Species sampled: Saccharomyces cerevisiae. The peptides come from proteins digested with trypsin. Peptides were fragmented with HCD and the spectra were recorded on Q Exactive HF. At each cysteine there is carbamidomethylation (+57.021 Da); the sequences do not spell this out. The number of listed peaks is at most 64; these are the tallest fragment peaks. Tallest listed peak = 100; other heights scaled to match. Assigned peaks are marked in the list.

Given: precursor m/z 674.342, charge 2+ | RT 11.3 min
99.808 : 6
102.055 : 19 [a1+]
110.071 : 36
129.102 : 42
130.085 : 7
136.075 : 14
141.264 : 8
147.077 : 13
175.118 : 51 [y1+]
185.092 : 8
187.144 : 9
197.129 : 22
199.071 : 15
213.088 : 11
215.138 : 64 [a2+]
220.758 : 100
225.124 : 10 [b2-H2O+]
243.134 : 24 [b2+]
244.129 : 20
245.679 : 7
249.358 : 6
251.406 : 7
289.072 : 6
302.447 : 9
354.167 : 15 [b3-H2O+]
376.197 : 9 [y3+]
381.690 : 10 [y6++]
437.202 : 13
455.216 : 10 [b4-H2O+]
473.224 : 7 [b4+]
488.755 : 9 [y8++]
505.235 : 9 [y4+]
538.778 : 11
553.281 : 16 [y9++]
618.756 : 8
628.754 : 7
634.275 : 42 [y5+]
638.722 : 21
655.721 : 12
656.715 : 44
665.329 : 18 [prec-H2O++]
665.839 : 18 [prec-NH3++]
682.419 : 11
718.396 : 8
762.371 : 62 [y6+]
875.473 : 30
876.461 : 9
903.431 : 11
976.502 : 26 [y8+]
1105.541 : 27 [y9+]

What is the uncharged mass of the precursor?
A neutral mass of 1346.669 Da follows from (m/z − 1.00728) × 2.

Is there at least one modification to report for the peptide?
No, nothing to report.

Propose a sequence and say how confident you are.
EIETLKEENSR 99%